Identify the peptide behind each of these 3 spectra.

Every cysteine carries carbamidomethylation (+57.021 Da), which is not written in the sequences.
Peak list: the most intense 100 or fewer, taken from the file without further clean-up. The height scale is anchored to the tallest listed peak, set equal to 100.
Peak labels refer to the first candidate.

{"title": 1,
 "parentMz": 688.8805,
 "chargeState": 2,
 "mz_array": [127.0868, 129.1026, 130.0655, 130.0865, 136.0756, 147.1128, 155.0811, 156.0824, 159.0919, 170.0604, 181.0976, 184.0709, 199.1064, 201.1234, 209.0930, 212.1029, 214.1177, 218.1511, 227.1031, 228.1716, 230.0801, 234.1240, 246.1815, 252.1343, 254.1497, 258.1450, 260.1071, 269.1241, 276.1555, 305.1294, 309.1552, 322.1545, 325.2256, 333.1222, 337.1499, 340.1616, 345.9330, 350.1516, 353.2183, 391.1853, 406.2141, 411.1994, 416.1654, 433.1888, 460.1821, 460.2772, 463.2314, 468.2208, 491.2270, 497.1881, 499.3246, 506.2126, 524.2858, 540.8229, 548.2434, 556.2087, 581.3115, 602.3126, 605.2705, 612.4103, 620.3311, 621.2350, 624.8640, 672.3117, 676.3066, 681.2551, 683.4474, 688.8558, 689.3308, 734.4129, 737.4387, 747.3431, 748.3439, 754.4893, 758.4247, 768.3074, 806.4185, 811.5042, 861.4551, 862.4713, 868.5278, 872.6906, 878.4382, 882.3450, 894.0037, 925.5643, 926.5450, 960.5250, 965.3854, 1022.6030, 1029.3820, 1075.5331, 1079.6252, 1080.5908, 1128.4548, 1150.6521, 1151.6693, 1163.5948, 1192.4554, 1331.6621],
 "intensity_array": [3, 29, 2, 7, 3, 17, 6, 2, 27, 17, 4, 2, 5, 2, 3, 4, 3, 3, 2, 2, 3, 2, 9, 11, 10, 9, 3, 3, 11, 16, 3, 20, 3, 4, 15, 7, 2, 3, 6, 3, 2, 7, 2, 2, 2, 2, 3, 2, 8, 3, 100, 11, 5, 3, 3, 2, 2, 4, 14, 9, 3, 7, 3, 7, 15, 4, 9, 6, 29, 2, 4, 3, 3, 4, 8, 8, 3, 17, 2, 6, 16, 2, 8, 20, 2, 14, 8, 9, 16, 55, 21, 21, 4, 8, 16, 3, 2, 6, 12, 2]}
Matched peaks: y1 +K at 147.1128; y2 +V at 246.1815; y5 +PGV at 499.3246; y6 +I at 612.4103; y7 +A at 683.4474; y8 +A at 754.4893; y9 +G at 811.5042; y10 +G at 868.5278; y12 +PG at 1022.6030; y13 +G at 1079.6252; y14 +A at 1150.6521; b2 +EP at 227.1031; b11 at 878.4382; y1-H2O at 129.1026; y1-NH3 at 130.0865; y2-H2O at 228.1716; b2-H2O at 209.0930; b4-H2O at 337.1499; b6-H2O at 491.2270; b7-H2O at 548.2434; b8-H2O at 605.2705; b9-H2O at 676.3066; b10-H2O at 747.3431; a2 at 199.1064; int(GP-CO) at 127.0868; int(GP) at 155.0811; int(GPG) at 212.1029; int(PGV) at 254.1497; int(GPGG) at 269.1241; int(PGGGA) at 340.1616; int(AAIP) at 353.2183; int(PGGGAA) at 411.1994; int(GP) M+1 at 156.0824
Call: EPAGPGGGAAIPGVVK [confident]

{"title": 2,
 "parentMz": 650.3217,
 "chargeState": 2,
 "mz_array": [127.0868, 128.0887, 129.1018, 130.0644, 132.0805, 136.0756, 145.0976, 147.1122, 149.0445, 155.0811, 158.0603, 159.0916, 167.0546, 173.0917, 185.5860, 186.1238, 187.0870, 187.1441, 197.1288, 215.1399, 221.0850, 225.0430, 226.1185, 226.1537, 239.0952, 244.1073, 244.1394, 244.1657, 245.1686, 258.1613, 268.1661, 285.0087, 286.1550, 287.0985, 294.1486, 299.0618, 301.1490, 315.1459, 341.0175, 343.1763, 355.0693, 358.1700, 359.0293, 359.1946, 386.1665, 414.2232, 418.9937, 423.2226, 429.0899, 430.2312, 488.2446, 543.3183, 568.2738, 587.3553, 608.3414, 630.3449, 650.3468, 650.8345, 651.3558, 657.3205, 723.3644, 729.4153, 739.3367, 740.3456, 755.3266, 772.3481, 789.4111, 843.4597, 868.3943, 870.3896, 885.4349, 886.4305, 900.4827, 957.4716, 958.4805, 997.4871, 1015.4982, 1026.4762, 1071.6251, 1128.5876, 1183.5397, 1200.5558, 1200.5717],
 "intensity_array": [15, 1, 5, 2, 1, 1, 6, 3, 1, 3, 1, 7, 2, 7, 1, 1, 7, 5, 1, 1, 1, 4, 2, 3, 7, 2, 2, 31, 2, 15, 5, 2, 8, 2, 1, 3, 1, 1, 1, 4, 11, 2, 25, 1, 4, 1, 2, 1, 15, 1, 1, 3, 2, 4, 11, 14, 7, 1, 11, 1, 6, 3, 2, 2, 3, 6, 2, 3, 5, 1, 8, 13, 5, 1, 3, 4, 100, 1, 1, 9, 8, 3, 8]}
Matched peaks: y1 +K at 147.1122; y3 +FE at 423.2226; y5 +GK at 608.3414; y6 +D at 723.3644; y7 +Y at 886.4305; y8 +A at 957.4716; y10 +WG at 1200.5717; b2 +VW at 286.1550; b3 +G at 343.1763; y1-H2O at 129.1018; y10-NH3 at 1183.5397; b10-H2O(2+) at 568.2738; a2 at 258.1613; imm. Y at 136.0756; imm. W at 159.0916
Call: VWGAYDGKFEK [confident]

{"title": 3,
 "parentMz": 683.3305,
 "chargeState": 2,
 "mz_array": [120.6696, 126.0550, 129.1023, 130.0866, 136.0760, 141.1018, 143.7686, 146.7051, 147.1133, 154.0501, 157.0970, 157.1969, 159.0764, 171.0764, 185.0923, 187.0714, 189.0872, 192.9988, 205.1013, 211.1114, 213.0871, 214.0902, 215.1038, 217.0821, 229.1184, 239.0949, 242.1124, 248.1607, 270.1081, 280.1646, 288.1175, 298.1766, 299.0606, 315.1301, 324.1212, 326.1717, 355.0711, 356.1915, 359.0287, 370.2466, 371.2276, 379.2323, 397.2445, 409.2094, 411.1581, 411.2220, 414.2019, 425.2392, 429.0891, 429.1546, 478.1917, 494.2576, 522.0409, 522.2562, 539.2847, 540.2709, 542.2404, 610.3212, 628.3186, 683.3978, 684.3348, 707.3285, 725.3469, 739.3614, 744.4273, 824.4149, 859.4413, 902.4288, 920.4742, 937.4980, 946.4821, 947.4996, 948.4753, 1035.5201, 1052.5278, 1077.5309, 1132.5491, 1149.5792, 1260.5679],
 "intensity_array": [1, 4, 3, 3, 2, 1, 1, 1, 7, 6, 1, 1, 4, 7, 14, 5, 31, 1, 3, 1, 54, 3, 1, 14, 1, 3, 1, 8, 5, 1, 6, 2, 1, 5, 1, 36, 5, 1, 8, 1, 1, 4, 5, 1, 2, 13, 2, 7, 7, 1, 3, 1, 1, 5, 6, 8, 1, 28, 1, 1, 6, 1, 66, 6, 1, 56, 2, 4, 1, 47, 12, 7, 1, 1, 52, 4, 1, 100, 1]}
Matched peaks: y1 +K at 147.1133; y2 +T at 248.1607; y3 +Y at 411.2220; y4 +Q at 539.2847; y5 +A at 610.3212; y6 +D at 725.3469; y7 +V at 824.4149; y8 +L at 937.4980; y9 +D at 1052.5278; y10 +P at 1149.5792; b2 +SE at 217.0821; b5 +PDL at 542.2404; y1-H2O at 129.1023; y1-NH3 at 130.0866; y4-NH3 at 522.2562; y6-H2O at 707.3285; y8-NH3 at 920.4742; y10-NH3 at 1132.5491; a2 at 189.0872; int(DA-CO) at 159.0764; int(PD-CO) at 185.0923; int(DA) at 187.0714; int(PD) at 213.0871; int(VD) at 215.1038; int(DL) at 229.1184; int(DAQ) at 315.1301; int(PDL) at 326.1717; int(VDAQ) at 414.2019; int(PDLV) at 425.2392; int(DAQY) at 478.1917; int(PDLVD) at 540.2709; imm. Y at 136.0760; int(PD) M+1 at 214.0902
Call: SEPDLVDAQYTK [confident]

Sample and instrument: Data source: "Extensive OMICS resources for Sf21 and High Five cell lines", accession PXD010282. The study's record names Spodoptera frugiperda and Trichoplusia ni. The peptides come from proteins digested with trypsin. Where isotope peaks gave a fragment's charge, it was converted to its singly charged m/z.